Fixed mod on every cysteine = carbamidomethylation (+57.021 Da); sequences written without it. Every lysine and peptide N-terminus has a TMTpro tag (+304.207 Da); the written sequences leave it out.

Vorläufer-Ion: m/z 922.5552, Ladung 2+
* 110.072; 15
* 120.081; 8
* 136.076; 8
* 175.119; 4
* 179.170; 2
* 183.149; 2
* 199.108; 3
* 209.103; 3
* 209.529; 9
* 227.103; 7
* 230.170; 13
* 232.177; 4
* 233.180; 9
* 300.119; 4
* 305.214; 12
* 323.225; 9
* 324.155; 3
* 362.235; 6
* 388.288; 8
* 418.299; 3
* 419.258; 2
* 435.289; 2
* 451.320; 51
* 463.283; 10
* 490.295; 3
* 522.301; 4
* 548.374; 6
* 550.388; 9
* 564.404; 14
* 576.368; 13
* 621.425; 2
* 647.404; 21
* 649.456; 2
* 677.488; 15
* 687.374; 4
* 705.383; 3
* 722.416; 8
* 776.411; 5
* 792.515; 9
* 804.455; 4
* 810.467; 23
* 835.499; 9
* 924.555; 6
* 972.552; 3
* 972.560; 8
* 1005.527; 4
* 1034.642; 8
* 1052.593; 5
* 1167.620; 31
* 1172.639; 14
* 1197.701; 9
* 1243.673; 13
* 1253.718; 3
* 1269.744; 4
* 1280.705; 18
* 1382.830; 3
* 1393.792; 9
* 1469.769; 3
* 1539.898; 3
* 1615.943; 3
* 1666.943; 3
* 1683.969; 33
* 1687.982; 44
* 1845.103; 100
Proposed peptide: GTLAYLEDLLK
Match confidence: 99%
Could also be: none
Formula: C73[13C]14H144N14[15N]4O24 | Share of listed intensity explained: 40% | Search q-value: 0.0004 | Protein match: HEAT repeat-containing protein 6 (HEATR6, A0A9F5J3C6) | Organism: Python bivittatus | Observed mass: 1843.096 Da | Order not fixed by the main ion series: L6-E7
Fragment matches: {"Imm-Y": 136.076, "whole tag": 305.214, "b(1)": 362.235, "a(2)": 435.289, "y(1)": 451.320, "b(2)": 463.283, "a(3)": 548.374, "y(2)": 564.404, "b(3)": 576.368, "b(4)": 647.404, "y(3)": 677.488, "y(4)": 792.515, "b(5)": 810.467, "y(6)": 1034.642, "b(7)": 1052.593, "b(8)": 1167.620, "y(7)": 1197.701, "b(9)": 1280.705, "b(10)": 1393.792}

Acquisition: The sample originates from Python bivittatus. Experimental condition: material: heart ventricle tissue; mixed: pooled feeding timepoints (TMT multiplex). Proteolytic enzyme: trypsin. Mass spectrometer used: Q Exactive HF-X. Multiply charged fragments may be listed at their singly charged m/z, since the data were charge-deconvoluted.